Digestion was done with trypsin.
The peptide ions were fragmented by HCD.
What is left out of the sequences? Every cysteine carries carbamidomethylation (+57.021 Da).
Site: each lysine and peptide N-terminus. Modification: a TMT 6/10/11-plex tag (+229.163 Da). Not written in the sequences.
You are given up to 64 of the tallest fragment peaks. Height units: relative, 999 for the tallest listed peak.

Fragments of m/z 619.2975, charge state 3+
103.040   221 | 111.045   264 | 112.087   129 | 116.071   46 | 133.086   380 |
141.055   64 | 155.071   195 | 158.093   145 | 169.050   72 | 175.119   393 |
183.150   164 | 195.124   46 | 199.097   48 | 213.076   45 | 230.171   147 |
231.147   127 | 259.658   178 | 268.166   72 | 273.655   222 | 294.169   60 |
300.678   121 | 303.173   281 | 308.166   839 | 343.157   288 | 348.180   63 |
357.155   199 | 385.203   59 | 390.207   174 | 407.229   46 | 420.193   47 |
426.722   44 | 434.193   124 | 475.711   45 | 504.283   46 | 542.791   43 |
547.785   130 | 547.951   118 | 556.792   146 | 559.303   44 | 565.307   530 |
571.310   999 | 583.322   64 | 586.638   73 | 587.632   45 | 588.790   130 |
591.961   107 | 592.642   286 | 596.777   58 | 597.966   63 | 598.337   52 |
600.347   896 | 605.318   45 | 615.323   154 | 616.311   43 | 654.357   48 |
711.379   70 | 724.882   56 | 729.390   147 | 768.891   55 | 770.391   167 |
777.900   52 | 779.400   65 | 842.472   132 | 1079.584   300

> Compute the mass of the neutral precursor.
It is 1854.871 Da, since (m/z − 1.00728) × 3 gives that value.

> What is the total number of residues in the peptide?
Its length is 14 residues.

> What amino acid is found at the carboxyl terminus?
Arginine, written R.

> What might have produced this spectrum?
CRS[+79.9663]PGM[+15.9949]LEPLGSAR
Certainty: secure, 99%

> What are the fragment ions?
175.119 = y1 | 600.347 = y6 | 300.678 = y6++ | 729.390 = y7 | 842.472 = y8 | 273.655 = b2++ | 357.155 = b3++ | 434.193 = b5++ | 158.093 = y1-NH3 | 583.322 = y6-NH3 | 711.379 = y7-H2O | 1079.584 = y11-CH4SO | 615.323 = b3-H3PO4 | 308.166 = b3-H3PO4++ | 385.203 = b5-H3PO4++ | 586.638 = parent-H3PO4+++ | 597.966 = parent-CH4SO+++ | 268.166 = PLG internal | 112.087 = immonium R-NH3 | 230.171 = whole tag